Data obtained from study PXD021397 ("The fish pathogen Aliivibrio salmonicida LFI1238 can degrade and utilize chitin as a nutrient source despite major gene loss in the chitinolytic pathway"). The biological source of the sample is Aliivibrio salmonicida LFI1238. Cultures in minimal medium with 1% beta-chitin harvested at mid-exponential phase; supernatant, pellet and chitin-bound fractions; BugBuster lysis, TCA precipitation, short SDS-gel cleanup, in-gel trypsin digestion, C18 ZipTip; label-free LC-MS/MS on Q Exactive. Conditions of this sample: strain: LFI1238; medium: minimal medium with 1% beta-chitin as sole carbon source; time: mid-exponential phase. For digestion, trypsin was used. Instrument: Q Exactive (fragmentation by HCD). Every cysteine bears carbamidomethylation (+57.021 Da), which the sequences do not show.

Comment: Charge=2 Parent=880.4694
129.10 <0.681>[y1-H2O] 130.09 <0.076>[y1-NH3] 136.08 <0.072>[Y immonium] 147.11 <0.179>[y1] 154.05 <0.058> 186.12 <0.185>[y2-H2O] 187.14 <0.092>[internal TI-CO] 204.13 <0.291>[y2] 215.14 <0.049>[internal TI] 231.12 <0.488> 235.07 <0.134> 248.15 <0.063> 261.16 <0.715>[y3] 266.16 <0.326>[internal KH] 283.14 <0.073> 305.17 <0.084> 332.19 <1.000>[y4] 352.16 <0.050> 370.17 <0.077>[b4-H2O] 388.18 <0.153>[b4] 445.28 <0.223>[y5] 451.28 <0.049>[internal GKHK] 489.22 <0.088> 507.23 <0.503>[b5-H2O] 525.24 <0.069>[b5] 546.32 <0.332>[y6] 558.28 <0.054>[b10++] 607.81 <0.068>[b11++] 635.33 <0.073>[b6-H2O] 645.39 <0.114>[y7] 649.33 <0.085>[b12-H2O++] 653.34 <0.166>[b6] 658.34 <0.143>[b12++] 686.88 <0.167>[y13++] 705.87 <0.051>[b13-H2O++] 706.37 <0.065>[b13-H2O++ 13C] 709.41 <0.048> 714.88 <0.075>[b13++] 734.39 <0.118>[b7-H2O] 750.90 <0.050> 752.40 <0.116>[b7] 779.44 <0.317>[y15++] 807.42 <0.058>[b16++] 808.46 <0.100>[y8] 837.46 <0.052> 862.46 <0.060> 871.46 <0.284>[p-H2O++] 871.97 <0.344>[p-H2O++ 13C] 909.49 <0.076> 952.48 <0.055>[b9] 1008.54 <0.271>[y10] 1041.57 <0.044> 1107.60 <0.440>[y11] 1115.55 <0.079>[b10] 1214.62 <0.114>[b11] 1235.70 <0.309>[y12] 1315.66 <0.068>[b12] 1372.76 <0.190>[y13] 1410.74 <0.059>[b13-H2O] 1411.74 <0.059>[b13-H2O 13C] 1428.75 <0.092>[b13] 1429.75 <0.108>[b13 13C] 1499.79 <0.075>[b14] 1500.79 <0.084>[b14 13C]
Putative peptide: SN[+0.9840]GKHKVEAYVTIAGGK
Chance of being right: 0.98
Modified residues: deamidation on N2
Elemental formula: C77H126N22O25
Matched intensity: 87%
Bonds covered: 13 of 16
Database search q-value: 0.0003
Source protein: Ribosome-associated inhibitor A (raiA, B6EGD2)
Residues: 46-62
Protein's organism: Aliivibrio salmonicida